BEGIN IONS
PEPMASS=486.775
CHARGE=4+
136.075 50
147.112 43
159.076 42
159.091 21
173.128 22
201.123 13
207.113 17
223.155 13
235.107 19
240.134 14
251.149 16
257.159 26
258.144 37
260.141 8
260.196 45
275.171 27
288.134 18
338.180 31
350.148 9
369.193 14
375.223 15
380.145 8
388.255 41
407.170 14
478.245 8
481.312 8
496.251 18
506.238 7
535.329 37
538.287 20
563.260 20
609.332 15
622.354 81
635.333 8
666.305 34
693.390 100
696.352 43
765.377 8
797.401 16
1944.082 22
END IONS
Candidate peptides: {"SASLHLPKLSITGTYDLK": 0.99}
Explained intensity: 37%; Bond coverage: 9 of 17; Protein match: Alpha-1-antitrypsin (SERPINA1, P01009)
Explained peaks: 136.075 (imm Y), 147.112 (y1), 159.076 (b2), 260.196 (y2), 338.180 (internal SLH), 375.223 (y3), 380.145 (internal TYD), 478.245 (b5-H2O), 496.251 (b5), 538.287 (y4), 609.332 (b6), 696.352 (y6), 797.401 (y7), 1944.082 (p)

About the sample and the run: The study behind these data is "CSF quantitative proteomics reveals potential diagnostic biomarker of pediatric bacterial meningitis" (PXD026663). Organism(s): Homo sapiens. Conditions of this sample: material: cerebrospinal fluid. Proteins were proteolysed with trypsin. Run on Q Exactive. Multiply charged fragments may be listed at their singly charged m/z, since the data were charge-deconvoluted.